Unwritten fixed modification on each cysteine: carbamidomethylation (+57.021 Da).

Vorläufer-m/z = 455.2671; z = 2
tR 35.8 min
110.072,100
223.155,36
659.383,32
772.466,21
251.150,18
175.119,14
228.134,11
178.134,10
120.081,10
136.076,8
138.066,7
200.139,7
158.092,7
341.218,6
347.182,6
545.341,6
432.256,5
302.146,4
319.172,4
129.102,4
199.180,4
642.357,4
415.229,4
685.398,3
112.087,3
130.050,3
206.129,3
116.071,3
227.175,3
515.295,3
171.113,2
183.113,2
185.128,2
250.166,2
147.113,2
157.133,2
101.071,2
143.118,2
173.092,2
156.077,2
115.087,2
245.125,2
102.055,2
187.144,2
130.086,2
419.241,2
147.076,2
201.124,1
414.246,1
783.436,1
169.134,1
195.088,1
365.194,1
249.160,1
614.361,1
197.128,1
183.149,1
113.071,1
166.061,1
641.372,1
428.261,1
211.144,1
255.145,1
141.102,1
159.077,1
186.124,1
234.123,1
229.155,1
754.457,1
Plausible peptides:
  HLNLLGSR (0.99)
Modified residues: none; Formula: C39H68N14O11; Intensity explained: 75%; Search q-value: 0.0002; Species: Synechococcus elongatus; Measured neutral mass: 908.520 Da
What each peak is:
- 110.07: immonium H
- 112.09: immonium R-NH3
- 143.12: internal-LG-CO
- 158.09: y1-NH3
- 171.11: internal-LG
- 175.12: y1
- 199.18: internal-LL-CO
- 200.14: internal-LN-CO
- 223.16: a2
- 227.18: internal-LL
- 228.13: internal-LN
- 245.13: y2-NH3
- 251.15: b2
- 302.15: y3-NH3
- 319.17: y3
- 341.22: internal-LNL
- 347.18: b3-H2O
- 365.19: b3
- 414.25: y4-H2O
- 415.23: y4-NH3
- 432.26: y4
- 545.34: y5
- 641.37: y6-H2O
- 642.36: y6-NH3
- 659.38: y6
- 754.46: y7-H2O
- 772.47: y7

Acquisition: The sample material stems from Synechococcus elongatus PCC 7942 = FACHB-805. The study examines how thylakoid membranes and photosynthetic complexes are formed in the cyanobacterium Synechococcus elongatus PCC 7942. Thylakoid biogenesis was modulated by light: cultures were grown 14 days under growth light or high light, then the high-light culture was moved to low light for 5 days. Thylakoid membrane proteomes were compared across these stages by label-free quantification. Conditions of this sample: strain: PCC 7942; material: isolated thylakoid membranes; genotype: wild type; medium: BG11; treatment: growth light (40 µmol photons m-2 s-1); time: 14 days. Enzyme: trypsin. For these measurements the instrument was Q Exactive.